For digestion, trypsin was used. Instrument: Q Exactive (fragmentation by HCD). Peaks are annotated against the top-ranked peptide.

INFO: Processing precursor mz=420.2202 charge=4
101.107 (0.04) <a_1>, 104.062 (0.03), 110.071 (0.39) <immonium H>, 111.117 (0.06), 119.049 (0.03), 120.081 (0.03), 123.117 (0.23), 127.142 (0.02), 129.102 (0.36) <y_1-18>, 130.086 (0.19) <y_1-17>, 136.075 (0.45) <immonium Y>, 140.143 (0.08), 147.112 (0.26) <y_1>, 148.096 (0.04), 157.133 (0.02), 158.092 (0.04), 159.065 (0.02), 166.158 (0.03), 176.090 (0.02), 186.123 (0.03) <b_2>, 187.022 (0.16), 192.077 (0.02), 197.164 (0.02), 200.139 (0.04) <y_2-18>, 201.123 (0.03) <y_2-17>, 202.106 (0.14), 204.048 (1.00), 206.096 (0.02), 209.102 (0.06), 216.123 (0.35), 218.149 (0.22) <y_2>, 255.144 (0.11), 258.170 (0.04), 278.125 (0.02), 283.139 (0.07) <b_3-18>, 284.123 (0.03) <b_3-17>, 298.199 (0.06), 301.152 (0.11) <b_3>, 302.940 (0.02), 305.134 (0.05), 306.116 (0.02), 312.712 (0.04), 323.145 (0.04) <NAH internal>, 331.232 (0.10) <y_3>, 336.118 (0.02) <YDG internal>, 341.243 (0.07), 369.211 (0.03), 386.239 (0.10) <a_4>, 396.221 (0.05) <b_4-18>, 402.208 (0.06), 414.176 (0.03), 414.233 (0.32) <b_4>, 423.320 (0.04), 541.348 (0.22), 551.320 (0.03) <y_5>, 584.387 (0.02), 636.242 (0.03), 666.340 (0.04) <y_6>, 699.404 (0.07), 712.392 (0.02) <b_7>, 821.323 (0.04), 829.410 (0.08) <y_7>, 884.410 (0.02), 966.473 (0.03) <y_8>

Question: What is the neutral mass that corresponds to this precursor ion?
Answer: Neutral mass: 1676.852 Da; formula: (m/z − 1.00728) × 4.

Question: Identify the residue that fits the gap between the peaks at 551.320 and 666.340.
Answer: The difference is 115.020, which corresponds to aspartate (D), residue mass 115.027.

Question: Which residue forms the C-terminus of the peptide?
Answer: K (lysine).

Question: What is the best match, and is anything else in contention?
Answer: {"KGDLLNAHYDGYLAK": 0.99}

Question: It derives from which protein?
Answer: Peptidyl-prolyl cis-trans isomerase FKBP7 (FKBP7, Q9Y680), residues 52 to 66.

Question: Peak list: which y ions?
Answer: y1, y2, y3, y5, y6, y7 and y8.

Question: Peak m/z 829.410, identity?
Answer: m/z 829.410 is assigned as y_7, that is, the last 7 residues (YDGYLAK), charge 1+.

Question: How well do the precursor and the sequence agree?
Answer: Calc. m/z 420.2203, error -0.3 ppm.